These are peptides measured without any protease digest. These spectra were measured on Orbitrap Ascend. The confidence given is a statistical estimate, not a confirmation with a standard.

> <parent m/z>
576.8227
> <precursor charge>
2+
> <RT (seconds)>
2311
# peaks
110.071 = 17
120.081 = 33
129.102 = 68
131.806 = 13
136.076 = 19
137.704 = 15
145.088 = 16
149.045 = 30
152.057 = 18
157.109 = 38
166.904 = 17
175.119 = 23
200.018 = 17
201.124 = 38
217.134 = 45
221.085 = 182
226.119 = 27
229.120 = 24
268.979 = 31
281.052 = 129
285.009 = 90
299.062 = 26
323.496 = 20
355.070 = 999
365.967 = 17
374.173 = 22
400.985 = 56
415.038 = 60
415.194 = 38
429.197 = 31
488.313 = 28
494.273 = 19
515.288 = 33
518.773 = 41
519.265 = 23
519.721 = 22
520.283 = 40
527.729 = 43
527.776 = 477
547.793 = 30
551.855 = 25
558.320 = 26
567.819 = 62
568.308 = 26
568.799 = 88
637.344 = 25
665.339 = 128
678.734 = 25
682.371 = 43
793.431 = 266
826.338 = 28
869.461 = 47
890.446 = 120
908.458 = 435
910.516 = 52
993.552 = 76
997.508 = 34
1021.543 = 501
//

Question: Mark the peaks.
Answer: b8 at 1021.543; b7 at 908.458; b6 at 793.431; b5 at 665.339; b7-H2O at 890.446; a8 at 993.552; p-H2O(2+) at 567.819; b3 at 415.194; y4 at 488.313; p-NH3(2+) at 568.308; a5 at 637.344; int IHKD at 494.273; immonium H at 110.071

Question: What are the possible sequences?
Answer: REEIHKDLL (0.99)

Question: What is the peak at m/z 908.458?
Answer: Assignment for m/z 908.458: b7, i.e. the first 7 residues (REEIHKD), charge 1+.

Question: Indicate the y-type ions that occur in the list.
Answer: y4.

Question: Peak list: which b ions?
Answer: b3, b5, b6, b7 and b8.